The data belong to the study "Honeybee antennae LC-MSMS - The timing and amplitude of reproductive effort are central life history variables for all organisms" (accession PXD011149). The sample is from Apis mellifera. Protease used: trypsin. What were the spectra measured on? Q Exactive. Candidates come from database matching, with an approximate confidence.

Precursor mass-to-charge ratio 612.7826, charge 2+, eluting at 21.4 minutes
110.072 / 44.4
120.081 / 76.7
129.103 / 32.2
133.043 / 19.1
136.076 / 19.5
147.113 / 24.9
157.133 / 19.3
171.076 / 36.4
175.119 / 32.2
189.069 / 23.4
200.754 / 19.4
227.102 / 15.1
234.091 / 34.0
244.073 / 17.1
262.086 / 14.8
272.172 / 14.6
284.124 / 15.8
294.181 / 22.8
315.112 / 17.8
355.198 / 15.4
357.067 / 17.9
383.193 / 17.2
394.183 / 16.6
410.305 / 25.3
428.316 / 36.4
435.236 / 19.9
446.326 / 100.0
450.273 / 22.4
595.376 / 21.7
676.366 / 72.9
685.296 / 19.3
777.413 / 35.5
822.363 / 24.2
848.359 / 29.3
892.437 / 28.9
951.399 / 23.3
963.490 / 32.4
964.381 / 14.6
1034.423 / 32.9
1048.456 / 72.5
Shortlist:
1. C[+57.0215]TADTPEGVFK (0.99)
Formula: C52H81N13O19S
Calculated mass: 1223.5492 Da
Mass error: +1.1 ppm
Explained intensity: 41%
Bonds covered: 7 of 10
Source protein: Basement membrane-specific heparan sulfate proteoglycan core protein isoform X32 (LOC409722, A0A7M7MMJ1)
Protein positions: 3261-3271
Protein's organism: Apis mellifera
Annotated peaks:
120.081,immonium F
676.366,y6
777.413,y7
234.091,a2
963.490,y9
129.103,y1-18
892.437,y8
147.113,y1
294.181,y2
450.273,y4
133.043,a1
315.112,b3-18
383.193,internal PEGV
244.073,b2-18
284.124,internal PEG
262.086,b2
Probable second peptide in the scan: ALAHNAAHPEEEEPYR, charge 3, m/z 611.96; its peaks: y1 175.119, y3 435.236, y6 822.363, y7 951.399, y8 1048.456